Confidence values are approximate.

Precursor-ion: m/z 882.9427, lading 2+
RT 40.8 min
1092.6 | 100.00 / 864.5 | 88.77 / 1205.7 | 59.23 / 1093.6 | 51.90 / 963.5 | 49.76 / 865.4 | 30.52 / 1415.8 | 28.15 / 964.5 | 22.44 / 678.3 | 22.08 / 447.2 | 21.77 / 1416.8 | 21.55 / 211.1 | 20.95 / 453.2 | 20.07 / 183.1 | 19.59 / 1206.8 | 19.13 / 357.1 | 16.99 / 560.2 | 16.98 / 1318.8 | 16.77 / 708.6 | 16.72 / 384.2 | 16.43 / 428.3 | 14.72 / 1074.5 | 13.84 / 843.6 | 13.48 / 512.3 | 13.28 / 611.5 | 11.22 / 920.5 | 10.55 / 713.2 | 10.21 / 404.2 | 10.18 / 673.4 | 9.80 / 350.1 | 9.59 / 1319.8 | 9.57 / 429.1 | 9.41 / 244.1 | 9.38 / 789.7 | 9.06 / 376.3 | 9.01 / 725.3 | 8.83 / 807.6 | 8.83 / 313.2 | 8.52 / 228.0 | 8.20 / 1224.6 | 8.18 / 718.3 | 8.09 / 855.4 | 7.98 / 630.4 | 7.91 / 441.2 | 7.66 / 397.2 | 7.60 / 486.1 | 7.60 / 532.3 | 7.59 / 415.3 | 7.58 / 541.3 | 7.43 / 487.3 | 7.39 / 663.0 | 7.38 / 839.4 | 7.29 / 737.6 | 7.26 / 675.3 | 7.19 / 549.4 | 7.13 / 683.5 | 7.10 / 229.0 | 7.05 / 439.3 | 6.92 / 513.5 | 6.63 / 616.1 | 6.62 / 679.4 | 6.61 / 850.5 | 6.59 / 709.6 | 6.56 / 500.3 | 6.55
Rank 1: ADYPLIEVGEFELNR
Probability: 0.99
PTMs: none
Chemical formula: C80H121N19O26
Mass error: -1.2 ppm
Backbone bonds with an ion: 8 of 14
Stretches of unproven order: A1-Y3, F11-R15
Interpreted peaks: y5 (678.3), y6 +E (807.6), y7 +G (864.5), y8 +V (963.5), y9 +E (1092.6), y10 +I (1205.7), y11 +L (1318.8), y12 +P (1415.8), y12²⁺ (708.6), b3 +ADY (350.1), b4 +P (447.2), b5 +L (560.2), b6 +I (673.4), y3-H2O (384.2), a5 (532.3), y5+i (679.4), y7+i (865.4), y8+i (964.5), y9+i (1093.6), y10+i (1206.8), y11+i (1319.8), y12+i (1416.8)

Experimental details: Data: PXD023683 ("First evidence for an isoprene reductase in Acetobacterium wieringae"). Recorded for this sample: organism: enrichment culture (Acetobacterium wieringae and Comamonas sp.); material: cells; medium: H2/bicarbonate minimal medium; treatment: no isoprene; time: 10 days. Enzyme: trypsin. The measurements used Orbitrap Fusion Lumos as the mass spectrometer and HCD for fragmentation. The fragment scans are low resolution (about ±0.5 m/z).